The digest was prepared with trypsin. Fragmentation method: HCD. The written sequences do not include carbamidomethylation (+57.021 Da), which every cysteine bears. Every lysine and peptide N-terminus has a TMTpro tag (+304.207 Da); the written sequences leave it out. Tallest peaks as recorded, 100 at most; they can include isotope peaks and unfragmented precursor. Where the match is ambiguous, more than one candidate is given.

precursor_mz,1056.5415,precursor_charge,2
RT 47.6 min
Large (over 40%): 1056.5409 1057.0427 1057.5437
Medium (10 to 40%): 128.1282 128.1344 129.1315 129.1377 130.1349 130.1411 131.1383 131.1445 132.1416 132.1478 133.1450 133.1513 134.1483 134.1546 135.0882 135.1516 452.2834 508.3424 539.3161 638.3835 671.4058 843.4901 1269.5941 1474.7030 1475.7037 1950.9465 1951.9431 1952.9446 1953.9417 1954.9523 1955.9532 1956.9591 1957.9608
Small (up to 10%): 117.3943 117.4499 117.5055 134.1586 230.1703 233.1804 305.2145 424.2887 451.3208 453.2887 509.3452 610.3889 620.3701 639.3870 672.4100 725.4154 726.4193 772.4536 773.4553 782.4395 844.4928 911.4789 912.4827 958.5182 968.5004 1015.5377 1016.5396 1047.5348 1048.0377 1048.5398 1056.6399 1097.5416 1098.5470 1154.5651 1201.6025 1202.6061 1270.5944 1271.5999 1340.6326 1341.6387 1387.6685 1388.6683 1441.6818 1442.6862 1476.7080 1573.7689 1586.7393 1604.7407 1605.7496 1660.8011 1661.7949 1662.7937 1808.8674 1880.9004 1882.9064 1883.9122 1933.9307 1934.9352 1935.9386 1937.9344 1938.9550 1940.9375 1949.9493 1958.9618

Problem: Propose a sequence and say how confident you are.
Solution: FSVSGEGEGDATYGK 99%

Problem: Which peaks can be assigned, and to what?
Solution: 128.1282 (reporter) | 128.1344 (reporter) | 129.1315 (reporter) | 129.1377 (reporter) | 130.1349 (reporter) | 130.1411 (reporter) | 131.1383 (reporter) | 131.1445 (reporter) | 132.1416 (reporter) | 132.1478 (reporter) | 133.1450 (reporter) | 133.1513 (reporter) | 134.1483 (reporter) | 134.1546 (reporter) | 134.1586 (reporter) | 135.1516 (reporter) | 305.2145 (intact tag) | 424.2887 (a1) | 451.3208 (y1) | 452.2834 (b1) | 453.2887 (b1 isotope) | 508.3424 (y2) | 509.3452 (y2 isotope) | 539.3161 (b2) | 610.3889 (a3) | 620.3701 (b3-H2O) | 638.3835 (b3) | 639.3870 (b3 isotope) | 671.4058 (y3) | 672.4100 (y3 isotope) | 725.4154 (b4) | 726.4193 (b4 isotope) | 772.4536 (y4) | 773.4553 (y4 isotope) | 782.4395 (b5) | 843.4901 (y5) | 844.4928 (y5 isotope) | 911.4789 (b6) | 912.4827 (b6 isotope) | 958.5182 (y6) | 968.5004 (b7) | 1015.5377 (y7) | 1016.5396 (y7 isotope) | 1047.5348 (precursor-H2O 2+) | 1048.0377 (precursor-H2O 2+ isotope) | 1048.5398 (precursor-H2O 2+ 2nd isotope) | 1056.5409 (precursor 2+) | 1057.0427 (precursor 2+ isotope) | 1057.5437 (precursor 2+ 2nd isotope) | 1097.5416 (b8) | 1098.5470 (b8 isotope) | 1154.5651 (b9) | 1201.6025 (y9) | 1202.6061 (y9 isotope) | 1269.5941 (b10) | 1270.5944 (b10 isotope) | 1271.5999 (b10 2nd isotope) | 1340.6326 (b11) | 1341.6387 (b11 isotope) | 1387.6685 (y11) | 1388.6683 (y11 isotope) | 1441.6818 (b12) | 1442.6862 (b12 isotope) | 1474.7030 (y12) | 1475.7037 (y12 isotope) | 1476.7080 (y12 2nd isotope) | 1573.7689 (y13) | 1586.7393 (b13-H2O) | 1604.7407 (b13) | 1605.7496 (b13 isotope) | 1660.8011 (y14) | 1661.7949 (y14 isotope) | 1662.7937 (y14 2nd isotope)